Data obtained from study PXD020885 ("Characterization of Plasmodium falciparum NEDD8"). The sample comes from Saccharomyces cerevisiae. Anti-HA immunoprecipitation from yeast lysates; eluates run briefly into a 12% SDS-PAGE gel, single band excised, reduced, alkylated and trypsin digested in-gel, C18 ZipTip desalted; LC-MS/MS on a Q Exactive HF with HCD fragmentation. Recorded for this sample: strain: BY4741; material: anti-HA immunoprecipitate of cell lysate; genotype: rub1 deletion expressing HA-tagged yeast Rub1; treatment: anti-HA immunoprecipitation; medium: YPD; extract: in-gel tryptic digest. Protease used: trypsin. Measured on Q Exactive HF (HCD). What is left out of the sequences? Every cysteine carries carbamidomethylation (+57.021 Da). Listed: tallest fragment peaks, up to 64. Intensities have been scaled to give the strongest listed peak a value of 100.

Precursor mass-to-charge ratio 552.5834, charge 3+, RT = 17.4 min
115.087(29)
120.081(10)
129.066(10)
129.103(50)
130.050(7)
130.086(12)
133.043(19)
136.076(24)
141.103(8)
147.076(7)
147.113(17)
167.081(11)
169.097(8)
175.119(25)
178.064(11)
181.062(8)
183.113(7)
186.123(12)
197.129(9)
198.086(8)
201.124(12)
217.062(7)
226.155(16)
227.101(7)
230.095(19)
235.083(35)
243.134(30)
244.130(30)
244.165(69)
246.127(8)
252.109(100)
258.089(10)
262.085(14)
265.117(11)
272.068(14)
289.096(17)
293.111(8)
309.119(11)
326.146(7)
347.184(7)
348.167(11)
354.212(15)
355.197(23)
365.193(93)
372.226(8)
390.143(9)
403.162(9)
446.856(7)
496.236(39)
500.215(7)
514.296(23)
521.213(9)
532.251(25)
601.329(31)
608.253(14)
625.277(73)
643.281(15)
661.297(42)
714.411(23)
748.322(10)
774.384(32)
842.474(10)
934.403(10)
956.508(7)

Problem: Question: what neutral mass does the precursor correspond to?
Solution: The neutral mass is 1654.728 Da, from (m/z − 1.00728) × 3.

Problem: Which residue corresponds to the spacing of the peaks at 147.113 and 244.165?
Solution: They sit 97.052 apart, and that matches proline (P) (residue mass 97.053).

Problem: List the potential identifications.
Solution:
#1 NHIMEPCIECQPK	99%

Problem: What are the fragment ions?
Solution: 129.103 [y1-H2O]; 130.086 [y1-NH3]; 133.043 [immonium C(cam)]; 147.113 [y1]; 226.155 [y2-H2O]; 227.101 [internal-EP]; 230.095 [internal-PC-CO]; 235.083 [b2-NH3]; 243.134 [internal-IE]; 244.165 [y2]; 252.109 [b2]; 258.089 [internal-PC]; 289.096 [internal-CQ]; 347.184 [b3-H2O]; 348.167 [b3-NH3]; 354.212 [y3-H2O]; 355.197 [y3-NH3]; 365.193 [b3]; 372.226 [y3]; 403.162 [internal-CIE]; 496.236 [b4]; 500.215 [internal-EPCI]; 532.251 [y4]; 608.253 [b5-NH3]; 625.277 [b5]; 643.281 [y5-H2O]; 661.297 [y5]; 774.384 [y6]; 934.403 [y7]

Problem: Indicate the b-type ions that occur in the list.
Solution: b2, b3, b4 and b5.

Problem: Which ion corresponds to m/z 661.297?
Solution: Ion: y5. m/z: 661.297. Corresponds to the last 5 residues (ECQPK), charge 1+.

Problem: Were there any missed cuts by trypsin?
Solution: Missed cleavages: none.